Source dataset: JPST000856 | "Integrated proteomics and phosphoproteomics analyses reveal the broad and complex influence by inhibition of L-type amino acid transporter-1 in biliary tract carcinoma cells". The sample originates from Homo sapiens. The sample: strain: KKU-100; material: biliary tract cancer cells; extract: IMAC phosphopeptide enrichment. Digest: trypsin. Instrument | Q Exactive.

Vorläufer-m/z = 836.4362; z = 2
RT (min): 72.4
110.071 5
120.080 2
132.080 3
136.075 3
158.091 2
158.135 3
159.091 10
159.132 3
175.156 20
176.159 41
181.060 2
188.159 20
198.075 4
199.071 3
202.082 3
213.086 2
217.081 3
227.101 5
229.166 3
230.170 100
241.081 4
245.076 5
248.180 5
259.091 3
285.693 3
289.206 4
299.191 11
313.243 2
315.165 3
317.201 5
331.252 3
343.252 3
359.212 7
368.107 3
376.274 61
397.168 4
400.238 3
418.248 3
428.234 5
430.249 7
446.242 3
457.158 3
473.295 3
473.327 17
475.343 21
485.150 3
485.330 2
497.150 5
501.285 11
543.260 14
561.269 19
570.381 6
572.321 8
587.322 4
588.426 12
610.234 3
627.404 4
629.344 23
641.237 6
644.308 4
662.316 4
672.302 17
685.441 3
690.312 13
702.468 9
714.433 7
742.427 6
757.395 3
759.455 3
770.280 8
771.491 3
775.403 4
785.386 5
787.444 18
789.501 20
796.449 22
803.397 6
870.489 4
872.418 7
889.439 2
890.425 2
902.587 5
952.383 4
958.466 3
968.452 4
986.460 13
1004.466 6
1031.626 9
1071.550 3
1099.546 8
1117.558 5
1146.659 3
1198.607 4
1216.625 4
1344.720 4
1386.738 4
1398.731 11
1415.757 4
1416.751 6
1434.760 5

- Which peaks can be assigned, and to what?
  376.274: y1 +K(tmt) | 475.343: y2 +V | 588.426: y3 +L | 702.468: y4 +N | 789.501: y5 +S | 902.587: y6 +I | 1031.626: y7 +E | 1146.659: y8 +D | 397.168: b1 +(tmt)-S(ph) | 641.237: b3 +ED | 770.280: b4 +E | 685.441: y4-NH3 | 771.491: y5-H2O | 629.344: y9-H2O++ | 428.234: b2-H3PO4 | 543.260: b3-H3PO4 | 672.302: b4-H3PO4 | 785.386: b5-H3PO4 | 872.418: b6-H3PO4 | 952.383: b6-H2O | 986.460: b7-H3PO4 | 1099.546: b8-H3PO4 | 1198.607: b9-H3PO4 | 787.444: precursor-H3PO4++ | 315.165: internal-ISN | 230.170: whole tag

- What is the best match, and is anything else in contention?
  (tmt)-S(ph)EDEISNLVK(tmt), firm, 99%

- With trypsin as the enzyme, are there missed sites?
  Zero missed sites.

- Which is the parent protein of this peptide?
  Acetyl-CoA carboxylase 1 (ACACA, Q13085), residues 29 to 38.

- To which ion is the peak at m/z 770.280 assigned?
  m/z 770.280 is labelled b4, which refers to the first 4 residues (SEDE), charge 1+.

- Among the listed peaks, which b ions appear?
  b1, b3 and b4.